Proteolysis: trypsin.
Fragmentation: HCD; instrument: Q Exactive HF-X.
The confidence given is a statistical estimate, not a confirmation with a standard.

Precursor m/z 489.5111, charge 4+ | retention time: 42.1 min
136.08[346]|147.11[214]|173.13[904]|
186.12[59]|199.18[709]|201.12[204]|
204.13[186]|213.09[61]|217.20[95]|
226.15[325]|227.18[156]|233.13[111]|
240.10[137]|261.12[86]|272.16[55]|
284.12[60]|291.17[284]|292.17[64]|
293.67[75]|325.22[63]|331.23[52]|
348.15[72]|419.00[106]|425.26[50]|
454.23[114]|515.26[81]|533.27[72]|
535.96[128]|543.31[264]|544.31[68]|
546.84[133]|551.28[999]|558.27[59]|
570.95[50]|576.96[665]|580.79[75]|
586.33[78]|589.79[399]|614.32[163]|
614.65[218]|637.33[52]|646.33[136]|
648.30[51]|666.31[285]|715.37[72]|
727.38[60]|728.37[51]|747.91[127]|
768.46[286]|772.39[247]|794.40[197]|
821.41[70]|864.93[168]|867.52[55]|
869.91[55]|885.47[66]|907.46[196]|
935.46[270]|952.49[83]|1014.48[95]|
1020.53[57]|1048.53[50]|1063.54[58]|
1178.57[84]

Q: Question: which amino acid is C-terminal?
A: That is lysine (K).

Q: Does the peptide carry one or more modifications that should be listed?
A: No, none.

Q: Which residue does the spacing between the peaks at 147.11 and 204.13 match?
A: The spacing of 57.02 matches glycine (G), whose residue mass is 57.02.

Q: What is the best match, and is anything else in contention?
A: LLSAERAVTGYKDPYSGK
Assignment confidence: confident
Alternatives: none found

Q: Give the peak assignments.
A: 136.08 -> immonium Y, 147.11 -> y1, 173.13 -> internal LS-CO, 186.12 -> y2-H2O, 199.18 -> a2, 201.12 -> internal LS, 204.13 -> y2, 213.09 -> internal DP, 227.18 -> b2, 233.13 -> internal PY-CO, 261.12 -> internal PY, 272.16 -> internal LSA, 291.17 -> y3, 292.17 -> internal YK, 348.15 -> internal PYS, 454.23 -> y4, 533.27 -> y5-H2O, 551.28 -> y5, 558.27 -> y10^2, 576.96 -> y16^3, 614.65 -> y17^3, 648.30 -> y6-H2O, 666.31 -> y6, 794.40 -> y7, 864.93 -> y16^2, 1014.48 -> y9

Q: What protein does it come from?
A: Plectin (Plec, Q9QXS1), residues 4148 to 4165.

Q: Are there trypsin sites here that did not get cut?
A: 2 (after R6 and K12).